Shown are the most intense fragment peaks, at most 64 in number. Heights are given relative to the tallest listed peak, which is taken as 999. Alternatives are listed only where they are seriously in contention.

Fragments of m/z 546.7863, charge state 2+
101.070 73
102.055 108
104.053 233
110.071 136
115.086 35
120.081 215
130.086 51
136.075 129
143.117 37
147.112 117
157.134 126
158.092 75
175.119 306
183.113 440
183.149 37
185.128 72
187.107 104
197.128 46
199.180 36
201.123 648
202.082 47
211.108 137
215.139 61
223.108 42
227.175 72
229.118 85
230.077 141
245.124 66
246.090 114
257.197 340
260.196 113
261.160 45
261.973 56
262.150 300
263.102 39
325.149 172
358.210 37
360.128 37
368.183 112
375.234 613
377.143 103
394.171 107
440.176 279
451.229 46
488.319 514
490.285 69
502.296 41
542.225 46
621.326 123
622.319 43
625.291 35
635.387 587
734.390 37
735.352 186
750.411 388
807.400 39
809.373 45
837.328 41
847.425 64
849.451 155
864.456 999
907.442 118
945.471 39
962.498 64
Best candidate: EVNDFIISR
Est. probability: 0.99
PTMs: none | Precursor mass error: -2.8 ppm | Matched intensity: 62% | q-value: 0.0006 | Measured neutral mass: 1091.558 Da | Residues whose order the peaks leave open: E1-V2
Fragment assignments: 864.456 [y7]; 201.123 [a2]; 375.234 [y3]; 635.387 [y5]; 488.319 [y4]; 750.411 [y6]; 175.119 [y1]; 262.150 [y2]; 440.176 [b4-H2O]; 120.081 [immonium F]; 325.149 [b3-H2O]; 230.077 [int. ND]; 211.108 [b2-H2O]; 102.055 [a1]; 377.143 [int. NDF]; 229.118 [b2]; 158.092 [y1-NH3]; 227.175 [int. II]; 245.124 [y2-NH3]; 847.425 [y7-NH3]; 202.082 [int. ND-CO]; 261.160 [int. FI]; 263.102 [int. DF]; 358.210 [y3-NH3]; 199.180 [int. II-CO]

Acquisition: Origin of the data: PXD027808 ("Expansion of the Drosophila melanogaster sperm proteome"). The sample under study is from Drosophila melanogaster. Experimental condition: strain: w1118; material: sperm from seminal vesicles; time: 7 days old; medium: cornmeal medium. Proteins were proteolysed with trypsin. The mass spectrometer used for acquisition was Q Exactive.